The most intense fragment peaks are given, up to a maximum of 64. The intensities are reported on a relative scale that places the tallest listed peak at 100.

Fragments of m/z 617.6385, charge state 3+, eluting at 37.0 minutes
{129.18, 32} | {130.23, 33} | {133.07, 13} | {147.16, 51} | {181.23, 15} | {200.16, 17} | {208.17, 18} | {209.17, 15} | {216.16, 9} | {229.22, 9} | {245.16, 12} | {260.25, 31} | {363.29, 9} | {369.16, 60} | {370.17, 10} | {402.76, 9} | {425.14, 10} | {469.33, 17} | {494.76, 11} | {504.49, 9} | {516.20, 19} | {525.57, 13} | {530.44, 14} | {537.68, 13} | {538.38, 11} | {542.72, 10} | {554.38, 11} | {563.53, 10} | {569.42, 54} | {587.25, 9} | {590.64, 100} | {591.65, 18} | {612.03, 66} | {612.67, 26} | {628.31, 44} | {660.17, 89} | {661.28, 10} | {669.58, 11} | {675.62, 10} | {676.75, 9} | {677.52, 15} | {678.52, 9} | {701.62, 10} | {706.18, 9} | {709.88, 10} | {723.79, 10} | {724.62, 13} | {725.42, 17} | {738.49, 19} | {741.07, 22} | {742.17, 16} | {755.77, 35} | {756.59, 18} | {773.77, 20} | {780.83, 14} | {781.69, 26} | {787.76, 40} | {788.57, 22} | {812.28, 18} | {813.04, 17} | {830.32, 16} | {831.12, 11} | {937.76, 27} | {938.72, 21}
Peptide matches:
#1 QPC[Carbamidomethyl]M[Oxidation]PM[Oxidation]HPDRPLVIK | 99%
PTMs: carbamidomethylation on C3, oxidation on M4 and oxidation on M6 | Chemical formula: C79H131N23O22S3 | Monoisotopic mass: 1849.9001 Da | Error: -3.5 ppm | Explained intensity: 31% | Cleavages seen: 6 of 14 | Source protein: Signal transducer and activator of transcription 3 (STAT3, P40763) | Position in protein: 326-340 | Protein's organism: Homo sapiens | Order taken from the database: Q1-M4, P5-H7, P8-D9, P11-V13
Peaks accounted for: 660.17 is y11++; 369.16 is b3-NH3; 569.42 is y5; 147.16 is y1; 129.18 is y1-H2O; 260.25 is y2; 937.76 is y8; 516.20 is b4-NH3; 208.17 is b2-H2O; 725.42 is y6; 469.33 is y8++; 370.17 is b3-NH3 M+1

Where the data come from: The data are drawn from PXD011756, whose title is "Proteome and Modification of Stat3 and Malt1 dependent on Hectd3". Taxon: Homo sapiens. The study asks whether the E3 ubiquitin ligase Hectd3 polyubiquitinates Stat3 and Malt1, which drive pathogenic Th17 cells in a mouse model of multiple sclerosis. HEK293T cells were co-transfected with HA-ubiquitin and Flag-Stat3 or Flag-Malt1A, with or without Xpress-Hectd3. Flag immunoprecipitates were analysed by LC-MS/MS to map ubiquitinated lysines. Sample conditions: strain: HEK293T; material: cells; treatment: no Hectd3 co-transfection; bait: Flag-Stat3 with HA-ubiquitin; extract: anti-Flag immunoprecipitation. The sample was digested using trypsin. Spectra from LTQ FT, fragmentation method HCD. Fragments were measured at unit resolution, so match them within 0.5 m/z.